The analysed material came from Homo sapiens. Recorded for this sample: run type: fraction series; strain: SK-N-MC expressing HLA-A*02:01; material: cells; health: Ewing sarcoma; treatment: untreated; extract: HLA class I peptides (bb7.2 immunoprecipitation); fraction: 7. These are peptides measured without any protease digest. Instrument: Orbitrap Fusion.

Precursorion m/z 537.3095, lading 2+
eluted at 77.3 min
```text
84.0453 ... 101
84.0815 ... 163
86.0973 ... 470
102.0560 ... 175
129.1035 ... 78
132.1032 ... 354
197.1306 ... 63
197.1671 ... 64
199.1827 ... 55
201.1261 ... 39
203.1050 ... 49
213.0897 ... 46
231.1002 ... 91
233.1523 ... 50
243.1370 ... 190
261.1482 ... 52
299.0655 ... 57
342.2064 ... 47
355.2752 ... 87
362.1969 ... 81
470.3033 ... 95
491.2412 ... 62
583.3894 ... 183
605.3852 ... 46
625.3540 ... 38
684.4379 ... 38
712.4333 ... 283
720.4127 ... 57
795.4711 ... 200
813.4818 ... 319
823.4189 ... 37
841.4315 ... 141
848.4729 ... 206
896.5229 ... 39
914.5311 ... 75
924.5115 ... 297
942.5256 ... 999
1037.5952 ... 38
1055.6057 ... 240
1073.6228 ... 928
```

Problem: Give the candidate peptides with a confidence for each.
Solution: KILDLETEL (confidence 0.99)

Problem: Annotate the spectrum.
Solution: imm E-H2O (84.05); imm K-NH3 (84.08); imm L/I (86.10); imm E (102.06); y1+ (132.10); internal ET-CO (203.11); internal ET-H2O (213.09); internal ET (231.10); y2-H2O+ (243.14); y2+ (261.15); internal ILD (342.21); b3+ (355.28); y3+ (362.20); b4+ (470.30); y4+ (491.24); b5+ (583.39); a6+ (684.44); b6+ (712.43); b7-H2O+ (795.47); b7+ (813.48); a8+ (914.53); b8-H2O+ (924.51); b8+ (942.53); p+ (1073.62)